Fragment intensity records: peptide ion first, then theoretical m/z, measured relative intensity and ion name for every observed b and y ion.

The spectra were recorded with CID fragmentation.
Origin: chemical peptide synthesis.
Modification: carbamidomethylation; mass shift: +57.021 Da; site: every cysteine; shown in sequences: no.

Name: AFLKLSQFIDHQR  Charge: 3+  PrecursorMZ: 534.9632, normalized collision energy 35
```
Masse 1300.7048, Int. 1 [b11]
Masse 1163.6459, Int. 51 [b10]
Masse 1143.5906, Int. 15 [y9]
Masse 1048.6190, Int. 19 [b9]
Masse 1030.5065, Int. 23 [y8]
Masse 943.4744, Int. 9 [y7]
Masse 935.5349, Int. 194 [b8]
Masse 815.4158, Int. 148 [y6]
Masse 788.4665, Int. 187 [b7]
Masse 766.4226, Int. 77 [y12++]
Masse 714.8853, Int. 30 [b12++]
Masse 692.8884, Int. 999 [y11++]
Masse 668.3475, Int. 259 [y5]
Masse 660.4079, Int. 44 [b6]
Masse 650.8561, Int. 48 [b11++]
Masse 636.3464, Int. 653 [y10++]
Masse 582.3266, Int. 11 [b10++]
Masse 573.3759, Int. 92 [b5]
Masse 572.2989, Int. 578 [y9++]
Masse 555.2634, Int. 663 [y4]
Masse 515.7569, Int. 372 [y8++]
Masse 472.2408, Int. 45 [y7++]
Masse 468.2711, Int. 52 [b8++]
Masse 460.2918, Int. 42 [b4]
Masse 440.2365, Int. 343 [y3]
Masse 408.2116, Int. 102 [y6++]
Masse 394.7369, Int. 33 [b7++]
Masse 334.6774, Int. 83 [y5++]
Masse 332.1969, Int. 63 [b3]
Masse 303.1775, Int. 114 [y2]
Masse 287.1916, Int. 34 [b5++]
Masse 278.1353, Int. 53 [y4++]
Masse 230.6496, Int. 5 [b4++]
Masse 220.6219, Int. 150 [y3++]
Masse 219.1128, Int. 166 [b2]
Masse 175.1190, Int. 47 [y1]
Masse 152.0924, Int. 1 [y2++]
```

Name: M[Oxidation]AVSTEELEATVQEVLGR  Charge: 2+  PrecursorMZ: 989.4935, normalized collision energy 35
```
Masse 1830.9443, Int. 4 [y17]
Masse 1803.8680, Int. 50 [b17]
Masse 1759.9072, Int. 25 [y16]
Masse 1746.8466, Int. 237 [b16]
Masse 1660.8389, Int. 327 [y15]
Masse 1633.7626, Int. 191 [b15]
Masse 1573.8068, Int. 96 [y14]
Masse 1534.6941, Int. 116 [b14]
Masse 1472.7592, Int. 163 [y13]
Masse 1405.6515, Int. 108 [b13]
Masse 1343.7166, Int. 315 [y12]
Masse 1277.5930, Int. 106 [b12]
Masse 1214.6740, Int. 337 [y11]
Masse 1178.5245, Int. 193 [b11]
Masse 1101.5898, Int. 722 [y10]
Masse 1077.4769, Int. 405 [b10]
Masse 1006.4398, Int. 182 [b9]
Masse 972.5472, Int. 999 [y9]
Masse 901.5101, Int. 906 [y8]
Masse 880.4573, Int. 106 [y16++]
Masse 877.3972, Int. 209 [b8]
Masse 800.4625, Int. 495 [y7]
Masse 787.4070, Int. 18 [y14++]
Masse 764.3131, Int. 114 [b7]
Masse 701.3940, Int. 748 [y6]
Masse 672.3619, Int. 37 [y12++]
Masse 635.2705, Int. 58 [b6]
Masse 573.3355, Int. 269 [y5]
Masse 551.2986, Int. 15 [y10++]
Masse 506.2279, Int. 19 [b5]
Masse 444.2929, Int. 164 [y4]
Masse 405.1802, Int. 30 [b4]
Masse 345.2245, Int. 168 [y3]
Masse 318.1482, Int. 62 [b3]
```

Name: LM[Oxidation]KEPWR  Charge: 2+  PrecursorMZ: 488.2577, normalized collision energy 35
```
Masse 862.4240, Int. 12 [y6]
Masse 801.3964, Int. 52 [b6]
Masse 715.3886, Int. 999 [y5]
Masse 615.3171, Int. 7 [b5]
Masse 587.2936, Int. 423 [y4]
Masse 518.2643, Int. 274 [b4]
Masse 458.2510, Int. 691 [y3]
Masse 431.7156, Int. 402 [y6++]
Masse 401.2018, Int. 18 [b6++]
Masse 389.2217, Int. 108 [b3]
Masse 361.1983, Int. 38 [y2]
Masse 358.1979, Int. 139 [y5++]
Masse 308.1622, Int. 2 [b5++]
Masse 294.1505, Int. 4 [y4++]
Masse 261.1267, Int. 190 [b2]
Masse 175.1190, Int. 68 [y1]
```

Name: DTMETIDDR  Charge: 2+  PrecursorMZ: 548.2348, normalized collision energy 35
```
Masse 980.4354, Int. 8 [y8]
Masse 921.3506, Int. 76 [b8]
Masse 879.3876, Int. 560 [y7]
Masse 806.3237, Int. 165 [b7]
Masse 748.3472, Int. 850 [y6]
Masse 691.2967, Int. 258 [b6]
Masse 619.3046, Int. 999 [y5]
Masse 578.2126, Int. 250 [b5]
Masse 518.2569, Int. 879 [y4]
Masse 490.7213, Int. 94 [y8++]
Masse 477.1650, Int. 445 [b4]
Masse 440.1975, Int. 710 [y7++]
Masse 405.1729, Int. 671 [y3]
Masse 348.1224, Int. 78 [b3]
Masse 310.1559, Int. 4 [y5++]
Masse 290.1459, Int. 239 [y2]
Masse 217.0819, Int. 159 [b2]
Masse 175.1190, Int. 99 [y1]
```

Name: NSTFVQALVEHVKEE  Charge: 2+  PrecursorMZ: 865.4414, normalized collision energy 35
```
Masse 1582.8224, Int. 3 [b14]
Masse 1528.8005, Int. 31 [y13]
Masse 1453.7798, Int. 95 [b13]
Masse 1427.7529, Int. 141 [y12]
Masse 1325.6848, Int. 634 [b12]
Masse 1280.6844, Int. 301 [y11]
Masse 1226.6165, Int. 225 [b11]
Masse 1181.6161, Int. 361 [y10]
Masse 1089.5575, Int. 95 [b10]
Masse 1053.5575, Int. 440 [y9]
Masse 982.5204, Int. 332 [y8]
Masse 960.5149, Int. 143 [b9]
Masse 869.4363, Int. 38 [y7]
Masse 861.4465, Int. 1 [b8]
Masse 808.4199, Int. 159 [y14++]
Masse 791.9149, Int. 999 [b14++]
Masse 770.3679, Int. 487 [y6]
Masse 764.9039, Int. 291 [y13++]
Masse 748.3624, Int. 97 [b7]
Masse 727.3936, Int. 116 [b13++]
Masse 714.3801, Int. 141 [y12++]
Masse 677.3253, Int. 51 [b6]
Masse 663.3461, Int. 30 [b12++]
Masse 641.3253, Int. 445 [y5]
Masse 591.3117, Int. 9 [y10++]
Masse 549.2667, Int. 90 [b5]
Masse 527.2824, Int. 7 [y9++]
Masse 504.2664, Int. 160 [y4]
Masse 450.1983, Int. 28 [b4]
Masse 435.2218, Int. 13 [y7++]
Masse 405.1980, Int. 342 [y3]
Masse 303.1299, Int. 19 [b3]
Masse 277.1030, Int. 19 [y2]
```